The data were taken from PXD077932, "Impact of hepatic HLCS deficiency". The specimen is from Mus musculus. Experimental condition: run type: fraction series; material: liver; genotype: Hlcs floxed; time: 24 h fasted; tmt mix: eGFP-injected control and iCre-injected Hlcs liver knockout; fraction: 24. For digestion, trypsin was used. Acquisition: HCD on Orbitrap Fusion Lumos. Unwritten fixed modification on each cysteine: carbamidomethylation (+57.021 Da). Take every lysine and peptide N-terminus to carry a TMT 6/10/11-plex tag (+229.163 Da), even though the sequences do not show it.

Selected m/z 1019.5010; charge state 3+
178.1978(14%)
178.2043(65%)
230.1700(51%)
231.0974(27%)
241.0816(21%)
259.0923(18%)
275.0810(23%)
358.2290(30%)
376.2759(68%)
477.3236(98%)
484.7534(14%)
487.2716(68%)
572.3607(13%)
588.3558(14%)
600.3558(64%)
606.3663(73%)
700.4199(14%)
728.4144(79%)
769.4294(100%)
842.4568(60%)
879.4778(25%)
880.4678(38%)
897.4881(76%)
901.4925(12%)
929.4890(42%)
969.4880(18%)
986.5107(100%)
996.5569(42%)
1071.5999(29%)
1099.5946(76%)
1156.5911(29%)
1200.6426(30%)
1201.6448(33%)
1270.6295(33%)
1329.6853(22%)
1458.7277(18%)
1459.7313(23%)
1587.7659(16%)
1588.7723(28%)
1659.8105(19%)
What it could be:
1. QELQNSGLTEEEAQNCVQYETK - 0.99
Mods: only the fixed ones
Chemical formula: C122[13C]8H208N32[15N]2O48S
Theoretical neutral mass: 3055.4810 Da
Protein: Complement component C6 (C6, E9Q6D8)
Species: Mus musculus
Residues the ladder does not order: A13-Q14
Matched peaks: whole tag (230.1700) | int. TE (231.0974) | int. EE-H2O (241.0816) | int. EE (259.0923) | int. NC (275.0810) | b1+ (358.2290) | y1+ (376.2759) | y2+ (477.3236) | b2+ (487.2716) | a3+ (572.3607) | y3-H2O+ (588.3558) | b3+ (600.3558) | y3+ (606.3663) | a4+ (700.4199) | b4+ (728.4144) | y4+ (769.4294) | b5+ (842.4568) | y5-H2O+ (879.4778) | y5-NH3+ (880.4678) | y5+ (897.4881) | a6+ (901.4925) | b6+ (929.4890) | b7-NH3+ (969.4880) | b7+ (986.5107) | y6+ (996.5569) | a8+ (1071.5999) | b8+ (1099.5946) | y7+ (1156.5911) | b9+ (1200.6426) | b9+ 13C (1201.6448) | y8+ (1270.6295) | b10+ (1329.6853) | b11+ (1458.7277) | b11+ 13C (1459.7313) | b12+ (1587.7659) | b12+ 13C (1588.7723)